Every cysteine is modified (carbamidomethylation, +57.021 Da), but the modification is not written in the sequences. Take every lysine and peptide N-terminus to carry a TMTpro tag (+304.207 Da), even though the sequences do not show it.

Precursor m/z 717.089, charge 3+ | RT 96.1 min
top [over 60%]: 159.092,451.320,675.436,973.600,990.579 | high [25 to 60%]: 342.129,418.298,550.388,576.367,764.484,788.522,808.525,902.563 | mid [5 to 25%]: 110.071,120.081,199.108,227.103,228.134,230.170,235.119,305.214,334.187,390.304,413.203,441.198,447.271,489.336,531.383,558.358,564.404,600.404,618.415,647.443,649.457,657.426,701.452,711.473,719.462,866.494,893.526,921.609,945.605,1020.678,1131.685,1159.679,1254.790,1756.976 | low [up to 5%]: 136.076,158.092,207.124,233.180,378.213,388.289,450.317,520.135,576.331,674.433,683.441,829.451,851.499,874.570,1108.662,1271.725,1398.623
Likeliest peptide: IASVLNAWPEDVVK
Confidence in the match: near certain
Molecular formula: C87[13C]14H163N19[15N]4O27
Monoisotopic mass: 2148.2440 Da
Explained intensity: 73%
Cleavages seen: 13 of 13
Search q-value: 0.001
Species: Rattus norvegicus
Termini: one end was not made by the enzyme
Order not shown by the fragments: none
Fragment assignments: 159.09 is imm. W, 199.11 is internal PE-CO, 227.10 is internal PE, 228.13 is internal LN, 305.21 is tag ion, 342.13 is internal PED, 390.30 is a1, 418.30 is b1, 441.20 is internal PEDV, 447.27 is y5 2+, 451.32 is y1, 489.34 is b2, 550.39 is y2, 558.36 is b3-H2O, 576.37 is b3, 647.44 is a4, 649.46 is y3, 657.43 is b4-H2O, 675.44 is b4, 764.48 is y4, 788.52 is b5, 874.57 is a6, 893.53 is y5, 902.56 is b6, 945.61 is a7, 973.60 is b7, 990.58 is y6, 1131.69 is a8, 1159.68 is b8

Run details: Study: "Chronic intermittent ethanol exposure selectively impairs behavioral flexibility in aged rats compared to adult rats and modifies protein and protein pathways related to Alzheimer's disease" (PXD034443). The sample under study is from Rattus norvegicus. The sample: material: hippocampus; time: young adult (8 weeks old at start); tmt mix: ethanol gavage and water gavage rats; fraction: 12. The enzyme used for digestion was trypsin. Tandem mass spectra were obtained on Q Exactive HF.